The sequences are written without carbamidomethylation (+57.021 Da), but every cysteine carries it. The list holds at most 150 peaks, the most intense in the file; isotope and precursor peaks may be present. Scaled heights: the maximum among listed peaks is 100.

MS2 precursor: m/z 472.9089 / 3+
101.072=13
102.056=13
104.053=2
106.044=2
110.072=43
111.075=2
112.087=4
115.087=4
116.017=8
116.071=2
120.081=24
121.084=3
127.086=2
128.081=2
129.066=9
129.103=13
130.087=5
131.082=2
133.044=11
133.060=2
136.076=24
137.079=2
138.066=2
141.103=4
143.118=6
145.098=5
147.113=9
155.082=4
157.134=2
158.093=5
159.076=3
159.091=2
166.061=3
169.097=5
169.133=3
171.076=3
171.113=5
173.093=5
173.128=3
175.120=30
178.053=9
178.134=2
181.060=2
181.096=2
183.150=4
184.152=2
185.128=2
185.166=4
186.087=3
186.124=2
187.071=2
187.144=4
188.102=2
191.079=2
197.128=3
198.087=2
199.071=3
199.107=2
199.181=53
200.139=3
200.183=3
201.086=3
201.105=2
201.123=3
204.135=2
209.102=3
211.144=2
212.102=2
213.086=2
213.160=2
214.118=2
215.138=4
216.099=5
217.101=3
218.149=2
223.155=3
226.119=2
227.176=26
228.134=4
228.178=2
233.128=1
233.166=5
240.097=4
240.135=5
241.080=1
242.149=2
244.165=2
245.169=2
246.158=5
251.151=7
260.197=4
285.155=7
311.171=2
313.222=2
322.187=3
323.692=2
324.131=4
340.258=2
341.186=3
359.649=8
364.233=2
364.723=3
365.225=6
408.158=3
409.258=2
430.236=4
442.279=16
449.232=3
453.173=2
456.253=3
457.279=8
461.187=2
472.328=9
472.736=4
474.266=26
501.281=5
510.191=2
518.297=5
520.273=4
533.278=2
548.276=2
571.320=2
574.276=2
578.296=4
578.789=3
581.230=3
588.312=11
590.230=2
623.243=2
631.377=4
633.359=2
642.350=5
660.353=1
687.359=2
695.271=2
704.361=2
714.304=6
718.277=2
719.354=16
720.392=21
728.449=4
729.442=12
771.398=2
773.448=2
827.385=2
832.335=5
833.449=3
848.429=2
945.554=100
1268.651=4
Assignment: QGVPTYEANPAAAK
Probability: 0.90
Theoretical neutral mass: 1415.7045 Da | Precursor mass error: +0.3 ppm | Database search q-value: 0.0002 | Protein match: Transketolase (tkt, A0ABY3Z9W4) | Protein positions: 548-561 | Protein's organism: Streptomyces rimosus | Precursor neutral mass: 1415.705 Da
Ions assigned: 101.072 -> a1, 102.056 -> imm E, 129.103 -> y1-H2O, 130.087 -> y1-NH3, 136.076 -> imm Y, 137.079 -> imm Y M+1, 145.098 -> y3++, 147.113 -> y1, 158.093 -> a2, 186.087 -> b2, 200.139 -> y2-H2O, 201.123 -> y2-NH3, 218.149 -> y2, 285.155 -> b3, 457.279 -> y5, 571.320 -> y6, 642.350 -> y7, 771.398 -> y8

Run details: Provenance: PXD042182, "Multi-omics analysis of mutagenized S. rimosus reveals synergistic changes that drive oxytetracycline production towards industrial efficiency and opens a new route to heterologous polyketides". Organism(s): Streptomyces rimosus subsp. rimosus. Multi-omics comparison of wild-type Streptomyces rimosus with a classical-mutagenesis oxytetracycline hyperproducer, and a derivative in which the oxytetracycline cluster was deleted, grown in mannitol minimal medium. Label-free proteomes were taken during the oxytetracycline production phase (24 h) in biological triplicates. The runs here are MaxQuant peak-list partitions that each contain spectra from all samples. Sample details: material: cells. The enzyme used for digestion was trypsin. Spectrometer: Q Exactive HF. Processing: isotope clusters collapsed and converted to charge 1; other peaks left as measured.